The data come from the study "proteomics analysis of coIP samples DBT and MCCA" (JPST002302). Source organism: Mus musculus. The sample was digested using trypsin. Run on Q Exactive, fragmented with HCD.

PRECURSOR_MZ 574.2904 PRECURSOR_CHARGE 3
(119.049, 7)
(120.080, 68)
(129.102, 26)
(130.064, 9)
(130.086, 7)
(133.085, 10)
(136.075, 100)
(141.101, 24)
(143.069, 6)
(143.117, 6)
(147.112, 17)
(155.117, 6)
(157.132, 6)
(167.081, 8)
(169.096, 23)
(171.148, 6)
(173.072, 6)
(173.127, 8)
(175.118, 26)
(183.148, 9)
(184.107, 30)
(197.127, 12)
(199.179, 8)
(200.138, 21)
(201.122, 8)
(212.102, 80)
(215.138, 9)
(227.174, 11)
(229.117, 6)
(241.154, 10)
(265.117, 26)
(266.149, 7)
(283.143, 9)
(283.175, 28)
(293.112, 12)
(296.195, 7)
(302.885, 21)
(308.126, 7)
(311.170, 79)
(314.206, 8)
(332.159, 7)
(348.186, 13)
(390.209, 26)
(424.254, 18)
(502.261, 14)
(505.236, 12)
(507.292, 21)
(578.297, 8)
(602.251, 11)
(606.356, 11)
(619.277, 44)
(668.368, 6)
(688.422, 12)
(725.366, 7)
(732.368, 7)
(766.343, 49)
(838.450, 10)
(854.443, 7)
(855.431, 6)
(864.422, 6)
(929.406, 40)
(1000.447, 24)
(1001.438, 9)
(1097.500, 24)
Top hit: (+26.02)-NAVITVPAYFNDSQR (0.90)
Modified residues: an acetaldehyde adduct on the N-terminus
Mass error: -5.0 ppm
Observed mass: 1719.849 Da
Order taken from the database: N1-A2, T5-V6, S13-Q14
Assignments: 136.075 (immonium Y), 212.102 (b2), 311.170 (b3), 120.080 (immonium F), 766.343 (y6), 619.277 (y5), 929.406 (y7), 184.107 (a2), 283.175 (a3), 390.209 (y3), 175.118 (y1), 1097.500 (y9), 1000.447 (y8), 141.101 (int. PA-CO), 169.096 (int. PA), 507.292 (b5-H2O), 424.254 (b4), 197.127 (int. VP), 505.236 (y4), 602.251 (y5-NH3), 606.356 (b6-H2O), 215.138 (int. IT), 314.206 (int. VIT), 173.127 (int. TV-CO), 201.122 (int. TV), 296.195 (int. VIT-H2O), 332.159 (int. PAY)